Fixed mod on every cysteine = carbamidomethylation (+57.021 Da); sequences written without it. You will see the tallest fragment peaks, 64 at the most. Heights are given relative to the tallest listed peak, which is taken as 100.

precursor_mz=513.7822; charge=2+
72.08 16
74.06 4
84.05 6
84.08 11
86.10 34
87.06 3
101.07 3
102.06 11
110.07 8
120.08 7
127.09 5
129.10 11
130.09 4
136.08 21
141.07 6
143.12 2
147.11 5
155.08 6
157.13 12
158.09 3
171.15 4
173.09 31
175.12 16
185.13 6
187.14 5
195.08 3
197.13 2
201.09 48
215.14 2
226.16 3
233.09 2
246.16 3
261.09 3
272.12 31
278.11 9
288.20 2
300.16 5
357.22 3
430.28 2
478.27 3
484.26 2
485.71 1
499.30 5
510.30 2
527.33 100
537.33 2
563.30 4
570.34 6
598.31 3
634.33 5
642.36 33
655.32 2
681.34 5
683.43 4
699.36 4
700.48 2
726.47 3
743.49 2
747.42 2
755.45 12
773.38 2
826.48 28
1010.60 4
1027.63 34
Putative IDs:
#1 AEAIDPALAR (99%)
Modified residues: none
Monoisotopic mass: 1025.5506 Da
Explained intensity: 61%
Bonds covered: 7 of 9
Observed mass: 1025.550 Da
Order not fixed by the main ion series: A1-E2, A7-L8
Fragment matches:
- 175.12: y_1
- 246.16: y_2
- 430.28: y_4
- 527.33: y_5
- 642.36: y_6
- 755.45: y_7
- 826.48: y_8
- 201.09: b_2
- 272.12: b_3
- 158.09: y_1-NH3
- 510.30: y_5-NH3
- 173.09: a_2
- 157.13: internal-AI-CO
- 185.13: internal-AI
- 300.16: internal-AID
- 84.05: E-H2O immonium
- 86.10: L/I immonium
- 102.06: E immonium

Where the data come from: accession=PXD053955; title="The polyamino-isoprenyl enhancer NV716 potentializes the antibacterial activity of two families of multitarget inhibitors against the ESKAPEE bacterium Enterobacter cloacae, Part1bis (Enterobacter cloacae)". The specimen is from Enterobacter cloacae. The sample: strain: ATCC 23355; material: cell lysate; extract: streptavidin enrichment of click-labelled proteins. Digested with trypsin. Tandem mass spectra were obtained on Q Exactive Plus. Note that fragments of known charge are reported as if singly charged.